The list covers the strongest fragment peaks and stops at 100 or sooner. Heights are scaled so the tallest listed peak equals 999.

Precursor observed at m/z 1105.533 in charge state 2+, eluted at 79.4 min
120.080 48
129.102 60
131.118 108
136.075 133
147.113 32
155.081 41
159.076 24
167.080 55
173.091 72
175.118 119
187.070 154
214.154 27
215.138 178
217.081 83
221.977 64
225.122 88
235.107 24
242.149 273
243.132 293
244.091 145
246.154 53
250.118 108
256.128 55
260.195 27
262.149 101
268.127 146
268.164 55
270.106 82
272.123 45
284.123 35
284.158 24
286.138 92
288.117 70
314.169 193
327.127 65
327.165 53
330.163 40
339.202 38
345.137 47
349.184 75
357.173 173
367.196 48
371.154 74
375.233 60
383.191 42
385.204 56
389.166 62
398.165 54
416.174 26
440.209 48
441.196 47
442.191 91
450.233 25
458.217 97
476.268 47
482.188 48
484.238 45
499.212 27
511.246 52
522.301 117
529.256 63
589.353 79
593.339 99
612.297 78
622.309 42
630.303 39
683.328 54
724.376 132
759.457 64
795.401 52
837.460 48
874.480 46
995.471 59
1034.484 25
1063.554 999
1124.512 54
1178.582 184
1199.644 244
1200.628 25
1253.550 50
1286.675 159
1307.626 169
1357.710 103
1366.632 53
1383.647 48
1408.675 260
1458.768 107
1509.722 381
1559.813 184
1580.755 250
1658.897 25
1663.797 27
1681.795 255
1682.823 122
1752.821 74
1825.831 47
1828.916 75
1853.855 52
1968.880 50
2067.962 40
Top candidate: LQDTATATTEDPELMAFLSR
Certainty: almost certain
Modified residues: none
Monoisotopic mass: 2209.0573 Da
Cleavages seen: 17 of 19
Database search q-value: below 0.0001
Protein match: GDP-fucose protein O-fucosyltransferase 4 (Fut11, Q8BHC9)
Residues: 250-269
Observed mass: 2209.051 Da
What each peak is: 120.080 (imm. F), 155.081 (TA-H2O internal), 173.091 (TA internal), 175.118 (y1), 214.154 (a2), 215.138 (EL-CO internal), 217.081 (DT internal), 225.122 (b2-NH3), 242.149 (b2), 243.132 (EL internal), 244.091 (QD internal), 262.149 (y2), 270.106 (DTA-H2O internal), 288.117 (DTA internal), 327.127 (QDT-H2O internal), 345.137 (QDT internal), 357.173 (b3), 375.233 (y3), 389.166 (DTAT internal), 416.174 (QDTA internal), 440.209 (b4-H2O), 441.196 (b4-NH3), 458.217 (b4), 511.246 (b5-H2O), 522.301 (y4), 529.256 (b5), 593.339 (y5), 612.297 (b6-H2O), 630.303 (b6), 683.328 (b7-H2O), 724.376 (y6), 837.460 (y7), 1063.554 (y9), 1178.582 (y10), 1307.626 (y11), 1408.675 (y12), 1509.722 (y13), 1580.755 (y14), 1663.797 (y15-H2O), 1681.795 (y15), 1752.821 (y16), 1968.880 (y18)

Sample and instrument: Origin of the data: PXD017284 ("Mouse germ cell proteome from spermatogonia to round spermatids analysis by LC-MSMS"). Organism: Mus musculus. Experimental condition: material: male germ cells; fraction: fraction 1. Peptides were generated by digestion with trypsin. Spectra were recorded on Q Exactive HF using HCD fragmentation.